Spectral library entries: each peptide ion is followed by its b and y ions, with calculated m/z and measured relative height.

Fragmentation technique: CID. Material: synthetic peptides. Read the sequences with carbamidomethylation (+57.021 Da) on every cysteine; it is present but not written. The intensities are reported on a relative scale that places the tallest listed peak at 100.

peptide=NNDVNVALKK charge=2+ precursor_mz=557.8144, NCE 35
- (1000.5786, 2) y9+
- (968.5160, 8) b9+
- (886.5356, 100) y8+
- (840.4210, 19) b8+
- (771.5087, 94) y7+
- (727.3369, 9) b7+
- (672.4403, 94) y6+
- (656.2998, 18) b6+
- (500.7929, 79) y9++
- (484.7616, 5) b9++
- (459.3289, 42) y4+
- (443.1885, 30) b4+
- (388.2918, 16) y3+
- (386.2580, 10) y7++
- (344.1201, 60) b3+
- (275.2078, 21) y2+
- (229.0931, 42) b2+

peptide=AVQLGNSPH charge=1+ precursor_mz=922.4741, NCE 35
- (851.4370, 4) y8+
- (767.4046, 13) b8+
- (752.3686, 34) y7+
- (670.3519, 100) b7+
- (624.3100, 99) y6+
- (583.3198, 8) b6+
- (511.2259, 35) y5+
- (469.2769, 14) b5+
- (454.2045, 12) y4+
- (412.2554, 12) b4+
- (340.1616, 9) y3+
- (299.1714, 14) b3+

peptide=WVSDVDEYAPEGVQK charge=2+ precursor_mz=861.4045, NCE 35
- (1575.6962, 4) b14+
- (1447.6376, 7) b13+
- (1436.6539, 45) y13+
- (1349.6219, 8) y12+
- (1348.5692, 1) b12+
- (1291.5477, 3) b11+
- (1234.5950, 9) y11+
- (1162.5051, 1) b10+
- (1135.5266, 52) y10+
- (1065.4524, 35) b9+
- (1020.4996, 17) y9+
- (994.4153, 15) b8+
- (891.4570, 27) y8+
- (831.3519, 9) b7+
- (768.3648, 2) y14++
- (728.3937, 51) y7+
- (718.8306, 5) y13++
- (702.3093, 7) b6+
- (657.3566, 100) y6+
- (587.2824, 10) b5+
- (560.3038, 3) y5+
- (488.2140, 7) b4+
- (431.2613, 7) y4+
- (373.1870, 3) b3+
- (286.1550, 5) b2+
- (275.1714, 2) y2+

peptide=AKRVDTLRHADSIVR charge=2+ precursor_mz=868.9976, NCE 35
- (1562.8761, 5) b14+
- (1263.6917, 70) b11+
- (1167.6593, 32) y10+
- (1148.6647, 5) b10+
- (940.5687, 5) b8+
- (833.4790, 8) y14++
- (797.4265, 11) y7+
- (781.9417, 54) b14++
- (769.4315, 5) y13++
- (660.3675, 3) y6+
- (641.8467, 5) y11++
- (632.3495, 22) b11++
- (589.3304, 5) y5+
- (570.3358, 41) b5+
- (474.3035, 100) y4+
- (455.3089, 5) b4+

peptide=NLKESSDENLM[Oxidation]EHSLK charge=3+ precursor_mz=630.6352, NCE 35
- (1130.5323, 4) b10+
- (1017.4484, 14) b9+
- (987.4928, 5) y8+
- (903.4054, 11) b8+
- (888.4276, 4) y15++
- (873.4499, 12) y7+
- (872.3964, 18) b15++
- (831.8856, 100) y14++
- (815.8543, 5) b14++
- (774.3629, 21) b7+
- (772.3383, 16) b13++
- (767.8381, 66) y13++
- (760.3658, 34) y6+
- (703.3168, 20) y12++
- (659.8008, 7) y11++
- (659.3359, 2) b6+
- (616.2848, 5) y10++
- (613.3304, 29) y5+
- (565.7698, 5) b10++
- (558.7713, 27) y9++
- (509.2278, 11) b9++
- (494.2500, 25) y8++
- (485.2718, 11) b4+
- (484.2878, 9) y4+
- (452.2064, 5) b8++
- (437.2286, 9) y7++
- (380.6866, 2) y6++
- (356.2292, 2) b3+
- (347.2289, 11) y3+
- (228.1343, 5) b2+

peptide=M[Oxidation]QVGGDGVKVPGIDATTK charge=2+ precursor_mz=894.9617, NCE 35
- (1541.7628, 2) b16+
- (1513.8220, 2) y16+
- (1414.7537, 14) y15+
- (1369.6780, 12) b14+
- (1357.7322, 5) y14+
- (1300.7107, 2) y13+
- (1254.6511, 5) b13+
- (1185.6837, 37) y12+
- (1029.5939, 21) y10+
- (987.4928, 42) b10+
- (901.4989, 7) y9+
- (821.9089, 7) b17++
- (802.4305, 100) y8+
- (760.3294, 7) b8+
- (757.4147, 14) y16++
- (707.8804, 7) y15++
- (705.3777, 5) y7+
- (679.3698, 5) y14++
- (661.2610, 2) b7+
- (650.8590, 2) y13++
- (604.2396, 16) b6+
- (535.2722, 5) y5+
- (420.2453, 12) y4+
- (375.1697, 7) b3+
- (349.2082, 2) y3+
- (276.1013, 2) b2+

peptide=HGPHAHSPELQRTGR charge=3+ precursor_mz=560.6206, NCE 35
- (956.5272, 1) y8+
- (950.4227, 6) b9+
- (771.8978, 46) y14++
- (753.3715, 3) b14++
- (743.3871, 100) y13++
- (724.3274, 6) b7+
- (694.8607, 20) y12++
- (674.3369, 6) b12++
- (637.2953, 2) b6+
- (626.3312, 31) y11++
- (617.3478, 4) y5+
- (596.2863, 4) b11++
- (590.8127, 25) y10++
- (532.2570, 6) b10++
- (522.2833, 16) y9++
- (500.2365, 6) b5+
- (489.2892, 1) y4+
- (478.7672, 9) y8++
- (475.7150, 1) b9++
- (430.2408, 1) y7++
- (429.1993, 5) b4+
- (365.7196, 14) y6++
- (362.6673, 4) b7++
- (319.1513, 1) b6++
- (292.1404, 2) b3+
- (195.0876, 9) b2+

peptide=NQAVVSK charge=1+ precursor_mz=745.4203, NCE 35
- (631.3774, 5) y6+
- (599.3148, 18) b6+
- (512.2827, 43) b5+
- (503.3188, 28) y5+
- (432.2816, 23) y4+
- (413.2143, 100) b4+
- (333.2133, 32) y3+
- (314.1459, 83) b3+
- (243.1088, 35) b2+
- (234.1448, 5) y2+